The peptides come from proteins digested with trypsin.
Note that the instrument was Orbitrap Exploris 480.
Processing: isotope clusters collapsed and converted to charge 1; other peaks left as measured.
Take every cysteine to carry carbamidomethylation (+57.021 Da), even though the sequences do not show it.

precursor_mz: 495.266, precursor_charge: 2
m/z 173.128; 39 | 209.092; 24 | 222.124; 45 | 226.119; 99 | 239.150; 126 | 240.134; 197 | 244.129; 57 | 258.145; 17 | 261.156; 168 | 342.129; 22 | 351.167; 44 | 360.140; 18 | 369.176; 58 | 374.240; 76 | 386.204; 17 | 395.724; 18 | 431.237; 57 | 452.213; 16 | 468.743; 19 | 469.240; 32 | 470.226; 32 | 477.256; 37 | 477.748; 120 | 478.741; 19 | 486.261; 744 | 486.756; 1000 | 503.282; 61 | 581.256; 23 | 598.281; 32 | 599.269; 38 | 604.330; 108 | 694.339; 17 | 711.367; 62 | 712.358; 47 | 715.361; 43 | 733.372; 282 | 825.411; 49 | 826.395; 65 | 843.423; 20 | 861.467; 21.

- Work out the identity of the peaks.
  261.156 → y2
374.240 → y3
503.282 → y4
604.330 → y5
733.372 → y6
861.467 → y7
431.237 → y7²⁺
386.204 → b3
244.129 → b4²⁺
843.423 → b7
715.361 → y6-H2O
239.150 → b2-H2O
240.134 → b2-NH3
369.176 → b3-NH3
469.240 → b4-H2O
470.226 → b4-NH3
598.281 → b5-H2O
599.269 → b5-NH3
711.367 → b6-H2O
712.358 → b6-NH3
825.411 → b7-H2O
826.395 → b7-NH3
486.261 → prec-H2O²⁺
486.756 → prec-NH3²⁺
258.145 → KE internal
342.129 → ETE-H2O internal
360.140 → ETE internal

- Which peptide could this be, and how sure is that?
  QKETELNK
Reliability: almost certain

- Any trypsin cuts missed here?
  Number missed: 1, directly after K2.